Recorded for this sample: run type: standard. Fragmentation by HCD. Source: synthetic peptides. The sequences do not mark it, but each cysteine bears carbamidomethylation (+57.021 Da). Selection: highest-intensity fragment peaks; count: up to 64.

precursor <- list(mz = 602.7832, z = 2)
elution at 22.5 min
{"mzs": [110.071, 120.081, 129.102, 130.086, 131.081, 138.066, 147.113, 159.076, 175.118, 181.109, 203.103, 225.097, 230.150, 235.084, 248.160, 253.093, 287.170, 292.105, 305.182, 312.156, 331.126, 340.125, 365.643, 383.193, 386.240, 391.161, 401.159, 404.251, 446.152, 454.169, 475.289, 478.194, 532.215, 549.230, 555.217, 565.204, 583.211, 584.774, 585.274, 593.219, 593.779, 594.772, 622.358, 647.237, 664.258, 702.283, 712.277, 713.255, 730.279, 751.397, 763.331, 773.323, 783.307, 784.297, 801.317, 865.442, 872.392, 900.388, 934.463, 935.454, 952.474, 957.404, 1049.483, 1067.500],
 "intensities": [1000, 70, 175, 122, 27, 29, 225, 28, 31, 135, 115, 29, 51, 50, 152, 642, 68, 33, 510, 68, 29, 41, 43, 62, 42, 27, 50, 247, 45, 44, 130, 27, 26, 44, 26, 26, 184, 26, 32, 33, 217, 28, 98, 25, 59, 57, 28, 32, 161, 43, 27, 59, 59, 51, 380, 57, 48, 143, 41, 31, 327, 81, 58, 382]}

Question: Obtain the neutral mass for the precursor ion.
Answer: Using (m/z − 1.00728) × 2, the mass is 1203.552 Da.

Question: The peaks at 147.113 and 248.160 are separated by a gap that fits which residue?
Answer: The observed gap, 101.047, agrees with the residue mass of threonine (T), 101.048.

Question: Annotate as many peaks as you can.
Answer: 110.071 -> immonium H | 120.081 -> immonium F | 129.102 -> y(1)-H2O | 130.086 -> y(1)-NH3 | 131.081 -> internal GT-CO | 147.113 -> y(1) | 159.076 -> internal GT | 225.097 -> a(2) | 230.150 -> y(2)-H2O | 235.084 -> b(2)-H2O | 248.160 -> y(2) | 253.093 -> b(2) | 287.170 -> y(3)-H2O | 305.182 -> y(3) | 331.126 -> internal SNE | 340.125 -> b(3) | 365.643 -> b(6)++ | 386.240 -> y(4)-H2O | 391.161 -> internal NEF | 401.159 -> b(7)++ | 404.251 -> y(4) | 446.152 -> internal DSNE | 454.169 -> b(4) | 475.289 -> y(5) | 478.194 -> internal SNEF | 555.217 -> a(5) | 565.204 -> b(5)-H2O | 583.211 -> b(5) | 593.779 -> precursor-H2O++ | 622.358 -> y(6) | 702.283 -> a(6) | 712.277 -> b(6)-H2O | 713.255 -> b(6)-NH3 | 730.279 -> b(6) | 751.397 -> y(7) | 773.323 -> a(7) | 783.307 -> b(7)-H2O | 784.297 -> b(7)-NH3 | 801.317 -> b(7) | 865.442 -> y(8) | 872.392 -> a(8) | 900.388 -> b(8) | 934.463 -> y(9)-H2O | 935.454 -> y(9)-NH3 | 952.474 -> y(9) | 957.404 -> b(9) | 1049.483 -> y(10)-H2O | 1067.500 -> y(10)

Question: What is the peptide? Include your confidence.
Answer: HDSNEFAVGTK
Probability correct: 99%
Could also be: none found

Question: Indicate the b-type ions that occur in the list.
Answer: b2, b3, b4, b5, b6, b7, b8 and b9.